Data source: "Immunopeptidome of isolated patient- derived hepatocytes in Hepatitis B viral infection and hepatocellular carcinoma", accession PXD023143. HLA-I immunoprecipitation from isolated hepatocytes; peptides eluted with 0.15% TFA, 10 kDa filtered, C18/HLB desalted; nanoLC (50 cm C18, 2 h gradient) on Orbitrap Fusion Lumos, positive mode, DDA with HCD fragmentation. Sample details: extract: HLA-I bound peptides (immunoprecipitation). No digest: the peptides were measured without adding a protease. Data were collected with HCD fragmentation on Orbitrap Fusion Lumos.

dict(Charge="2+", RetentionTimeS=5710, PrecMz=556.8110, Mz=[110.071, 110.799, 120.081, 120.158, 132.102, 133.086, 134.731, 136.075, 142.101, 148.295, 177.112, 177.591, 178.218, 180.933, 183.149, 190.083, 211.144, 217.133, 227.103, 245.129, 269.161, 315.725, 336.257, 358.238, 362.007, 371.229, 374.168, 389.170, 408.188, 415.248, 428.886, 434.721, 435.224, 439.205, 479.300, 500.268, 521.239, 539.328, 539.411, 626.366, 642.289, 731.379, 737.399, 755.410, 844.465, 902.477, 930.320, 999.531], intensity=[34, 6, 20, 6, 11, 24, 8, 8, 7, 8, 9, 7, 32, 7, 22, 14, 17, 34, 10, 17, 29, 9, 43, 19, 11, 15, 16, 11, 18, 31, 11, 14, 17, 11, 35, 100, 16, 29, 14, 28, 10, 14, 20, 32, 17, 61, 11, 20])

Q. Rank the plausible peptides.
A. IPFEFPLHL, probability 99%

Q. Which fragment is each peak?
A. H immonium 110.071, F immonium 120.081, y1 132.102, a2 183.149, b2 211.144, int(PF-28) 217.133, int(PF) 245.129, y2 269.161, int(PFE) 374.168, y4 479.300, y8^2 500.268, int(PFEF) 521.239, y5 626.366, b6 731.379, y6-18 737.399, y6 755.410, b7 844.465, y7 902.477, y8 999.531

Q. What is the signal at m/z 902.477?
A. The peak at m/z 902.477 comes from y7, that is, the last 7 residues (FEFPLHL), charge 1+.

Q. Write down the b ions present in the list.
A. b2, b6 and b7.

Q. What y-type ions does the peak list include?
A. y1, y2, y4, y5, y6, y7 and y8.